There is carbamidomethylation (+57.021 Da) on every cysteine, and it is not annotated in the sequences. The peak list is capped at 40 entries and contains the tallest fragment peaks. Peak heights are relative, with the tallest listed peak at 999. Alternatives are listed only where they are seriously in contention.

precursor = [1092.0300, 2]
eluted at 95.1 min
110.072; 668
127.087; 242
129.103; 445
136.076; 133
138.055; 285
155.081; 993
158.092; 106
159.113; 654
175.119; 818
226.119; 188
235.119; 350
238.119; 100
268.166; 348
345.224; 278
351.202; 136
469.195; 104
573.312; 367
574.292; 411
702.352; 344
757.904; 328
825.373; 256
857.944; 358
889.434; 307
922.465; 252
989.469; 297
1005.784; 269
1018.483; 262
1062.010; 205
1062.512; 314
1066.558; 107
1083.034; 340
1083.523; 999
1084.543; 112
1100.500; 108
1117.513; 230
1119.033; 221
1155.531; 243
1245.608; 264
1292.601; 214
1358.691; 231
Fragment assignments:
y(1): 175.119
y(5): 573.312
y(6): 702.352
y(9): 989.469
y(10): 1117.513
y(11): 1245.608
y(12): 1358.691
y(13) 2+: 757.904
y(15) 2+: 857.944
y(16) 2+: 922.465
b(4): 469.195
b(7): 825.373
b(9): 1066.558
y(1)-NH3: 158.092
y(10)-NH3: 1100.500
p-H2O 2+: 1083.034
p-NH3 2+: 1083.523
Sequences that fit:
1. [Gln->pyro-Glu]-QVEEAERLKQSAEEQAQAR, 0.90
Calculated mass: 2182.0614 Da
Error: -7.3 ppm
Explained intensity: 43%
Protein match: Plectin (PLEC, Q15149)
Observed mass: 2182.045 Da

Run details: organism=Homo sapiens. Experimental condition: material: primary fibroblasts; treatment: untreated control; extract: nuclear protein fraction; method: LC-MS/MS Q Exactive, data-dependent, label-free. Proteolysis was carried out with trypsin. Fragmented by HCD.